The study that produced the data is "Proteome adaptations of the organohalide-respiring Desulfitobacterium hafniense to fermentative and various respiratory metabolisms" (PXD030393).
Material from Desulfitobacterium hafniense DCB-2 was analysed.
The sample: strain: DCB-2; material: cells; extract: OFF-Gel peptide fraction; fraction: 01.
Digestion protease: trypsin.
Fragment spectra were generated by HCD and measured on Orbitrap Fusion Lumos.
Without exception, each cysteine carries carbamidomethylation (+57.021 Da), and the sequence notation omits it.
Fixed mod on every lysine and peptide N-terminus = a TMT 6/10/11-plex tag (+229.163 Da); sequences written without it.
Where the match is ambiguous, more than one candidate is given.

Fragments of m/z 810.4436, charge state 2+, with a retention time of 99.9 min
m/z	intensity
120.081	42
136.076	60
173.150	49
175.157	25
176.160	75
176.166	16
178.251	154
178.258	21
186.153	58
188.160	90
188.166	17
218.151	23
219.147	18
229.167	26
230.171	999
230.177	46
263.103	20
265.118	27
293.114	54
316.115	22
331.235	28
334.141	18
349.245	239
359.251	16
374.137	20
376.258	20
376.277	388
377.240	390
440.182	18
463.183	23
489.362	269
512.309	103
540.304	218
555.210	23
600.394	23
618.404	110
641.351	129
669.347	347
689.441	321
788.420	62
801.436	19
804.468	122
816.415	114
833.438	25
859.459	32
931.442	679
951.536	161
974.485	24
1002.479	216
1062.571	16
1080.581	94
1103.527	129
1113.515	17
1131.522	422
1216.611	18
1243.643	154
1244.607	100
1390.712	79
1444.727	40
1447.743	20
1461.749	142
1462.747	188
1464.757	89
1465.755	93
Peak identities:
ion	m/z
y1 +K	376.277
y2 +I	489.362
y3 +E	618.404
y4 +A	689.441
y5 +D	804.468
y6 +F	951.536
y7 +E	1080.581
y8 +Y	1243.643
b1 +F	377.240
b2 +Y	540.304
b3 +E	669.347
b4 +F	816.415
b5 +D	931.442
b6 +A	1002.479
b7 +E	1131.522
b8 +I	1244.607
y1-NH3	359.251
y3-H2O	600.394
y7-H2O	1062.571
b7-H2O	1113.515
a1	349.245
a2	512.309
a3	641.351
a4	788.420
a6	974.485
a7	1103.527
a8	1216.611
precursor-H2O 2+	801.436
internal-FD	263.103
internal-YE-CO	265.118
internal-YE	293.114
internal-DAE	316.115
internal-FDA	334.141
internal-YEF	440.182
internal-EFDA	463.183
internal-YEFD	555.210
Imm-F	120.081
Imm-Y	136.076
tag ion	230.171
Suggested sequence: FYEFDAEIK (firm)
Modifications: only the fixed ones; Theoretical neutral mass: 1618.8649 Da; Explained intensity: 82%; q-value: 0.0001; Protein: DUF1905 domain-containing protein (Dhaf_2321, B8FTB8); Protein positions: 4-12; Organism: Desulfitobacterium hafniense